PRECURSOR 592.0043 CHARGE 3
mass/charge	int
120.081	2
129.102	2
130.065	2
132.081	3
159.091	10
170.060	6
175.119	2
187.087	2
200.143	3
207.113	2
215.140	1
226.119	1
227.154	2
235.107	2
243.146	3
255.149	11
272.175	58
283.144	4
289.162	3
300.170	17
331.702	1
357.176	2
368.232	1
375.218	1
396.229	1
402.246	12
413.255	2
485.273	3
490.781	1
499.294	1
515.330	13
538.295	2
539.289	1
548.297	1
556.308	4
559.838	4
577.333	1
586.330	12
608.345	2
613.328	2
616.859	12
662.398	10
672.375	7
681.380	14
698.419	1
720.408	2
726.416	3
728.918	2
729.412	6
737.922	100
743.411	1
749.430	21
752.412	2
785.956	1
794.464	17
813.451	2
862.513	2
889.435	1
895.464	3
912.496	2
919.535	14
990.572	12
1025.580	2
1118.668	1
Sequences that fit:
  WILENKAGISFIINR, secure
Mods: none | Precursor error: -1.5 ppm | Share of listed intensity explained: 85% | Backbone bonds with an ion: 14 of 14
Explained peaks: [(737.922, "y(13)++"), (272.175, "a(2)"), (749.430, "y(6)"), (300.170, "b(2)"), (794.464, "y(14)++"), (919.535, "y(8)"), (681.380, "y(12)++"), (515.330, "y(4)"), (990.572, "y(9)"), (616.859, "y(11)++"), (402.246, "y(3)"), (586.330, "precursor-NH3+++"), (159.091, "Imm-W"), (662.398, "y(5)"), (672.375, "y(12)-H2O++"), (729.412, "y(13)-NH3++"), (559.838, "y(10)++"), (289.162, "y(2)"), (243.146, "NK internal"), (895.464, "b(8)-NH3"), (485.273, "LENK internal"), (728.918, "y(13)-H2O++"), (120.081, "Imm-F"), (862.513, "y(7)"), (912.496, "b(8)"), (207.113, "SF-CO internal"), (235.107, "SF internal"), (1025.580, "b(9)"), (357.176, "LEN internal"), (608.345, "y(11)-NH3++"), (175.119, "y(1)"), (413.255, "b(3)"), (331.702, "y(5)++"), (548.297, "b(10)-NH3++"), (785.956, "y(14)-NH3++"), (375.218, "y(6)++"), (1118.668, "y(10)")]

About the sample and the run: The sample: run type: standard. The fragmentation method was HCD. The sample consists of synthetic peptides.